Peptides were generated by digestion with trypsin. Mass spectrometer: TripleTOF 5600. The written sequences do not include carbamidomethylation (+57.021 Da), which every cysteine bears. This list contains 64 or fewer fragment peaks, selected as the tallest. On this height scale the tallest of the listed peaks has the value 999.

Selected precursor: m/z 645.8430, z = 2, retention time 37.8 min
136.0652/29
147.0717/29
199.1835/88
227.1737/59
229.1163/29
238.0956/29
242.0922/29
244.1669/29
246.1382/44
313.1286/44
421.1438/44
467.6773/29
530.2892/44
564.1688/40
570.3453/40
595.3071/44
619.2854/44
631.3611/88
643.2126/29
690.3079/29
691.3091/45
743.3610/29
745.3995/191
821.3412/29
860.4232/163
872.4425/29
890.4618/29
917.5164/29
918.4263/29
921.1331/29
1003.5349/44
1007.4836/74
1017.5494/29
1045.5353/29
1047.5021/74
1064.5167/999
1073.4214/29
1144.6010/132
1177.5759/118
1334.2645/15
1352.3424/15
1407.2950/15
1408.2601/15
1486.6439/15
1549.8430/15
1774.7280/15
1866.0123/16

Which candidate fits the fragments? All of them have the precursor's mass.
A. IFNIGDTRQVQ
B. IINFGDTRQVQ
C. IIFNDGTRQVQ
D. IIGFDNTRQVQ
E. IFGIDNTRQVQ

IIGFDNTRQVQ, option D. Match counts for b and y ions: 4 for A, 6 for B, 6 for C, 9 for D and 6 for E.

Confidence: confident
Annotation:
199.1835 a2
227.1737 b2
229.1163 y2-NH3
631.3611 y5
743.3610 b7-H2O
745.3995 y6
860.4232 y7
1007.4836 y8
1045.5353 b9
1047.5021 y9-NH3
1064.5167 y9
1144.6010 b10
1177.5759 y10